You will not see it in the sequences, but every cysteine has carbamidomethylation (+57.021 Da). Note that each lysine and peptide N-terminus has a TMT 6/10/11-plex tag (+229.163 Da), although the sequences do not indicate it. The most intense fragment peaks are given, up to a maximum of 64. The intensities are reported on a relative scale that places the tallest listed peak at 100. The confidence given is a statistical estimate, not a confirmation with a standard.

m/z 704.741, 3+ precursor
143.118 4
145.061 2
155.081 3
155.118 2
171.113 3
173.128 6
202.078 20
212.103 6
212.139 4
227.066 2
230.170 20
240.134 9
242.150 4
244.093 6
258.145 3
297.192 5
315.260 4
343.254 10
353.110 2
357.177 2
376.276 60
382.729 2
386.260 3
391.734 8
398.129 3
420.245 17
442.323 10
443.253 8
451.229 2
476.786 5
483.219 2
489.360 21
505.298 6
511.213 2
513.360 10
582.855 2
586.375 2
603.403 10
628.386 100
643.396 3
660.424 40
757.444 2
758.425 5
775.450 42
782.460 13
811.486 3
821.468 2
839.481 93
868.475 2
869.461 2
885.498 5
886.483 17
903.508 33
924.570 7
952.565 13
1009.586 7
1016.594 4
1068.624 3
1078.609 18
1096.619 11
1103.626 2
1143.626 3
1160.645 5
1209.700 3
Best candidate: LVADPGGIGSIQDGNIK, probability 99%
Modifications: only the fixed ones | Monoisotopic mass: 2111.1992 Da | Explained intensity: 86% | Cleavages seen: 15 of 16 | From protein: TonB-dependent receptor (EU348_07110, A0A411DKR3) | Residues whose order the peaks leave open: P5-G6
Peak assignments: 376.276 = y1 | 489.360 = y2 | 603.403 = y3 | 660.424 = y4 | 775.450 = y5 | 903.508 = y6 | 1016.594 = y7 | 1103.626 = y8 | 1160.645 = y9 | 343.254 = b1 | 442.323 = b2 | 513.360 = b3 | 628.386 = b4 | 782.460 = b6 | 839.481 = b7 | 952.565 = b8 | 1009.586 = b9 | 1096.619 = b10 | 1209.700 = b11 | 586.375 = y3-NH3 | 643.396 = y4-NH3 | 757.444 = y5-H2O | 758.425 = y5-NH3 | 886.483 = y6-NH3 | 443.253 = y6-H2O²⁺ | 1143.626 = y9-NH3 | 821.468 = b7-H2O | 1078.609 = b10-H2O | 315.260 = a1 | 811.486 = a7 | 924.570 = a8 | 1068.624 = a10 | 143.118 = int(VA-CO) | 145.061 = int(GS) | 155.081 = int(PG) | 171.113 = int(VA) | 212.103 = int(PGG) | 240.134 = int(IGS-H2O) | 242.150 = int(IQ) | 244.093 = int(QD) | 258.145 = int(IGS) | 357.177 = int(IQD) | 230.170 = intact tag

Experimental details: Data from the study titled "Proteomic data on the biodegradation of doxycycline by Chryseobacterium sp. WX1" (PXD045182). Source organism: Chryseobacterium sp. P567. Recorded for this sample: strain: WX1; material: cells; time: 24 h; medium: doxycycline degradation medium. The proteins underwent trypsin digestion. Instrument: Orbitrap Exploris 480, HCD.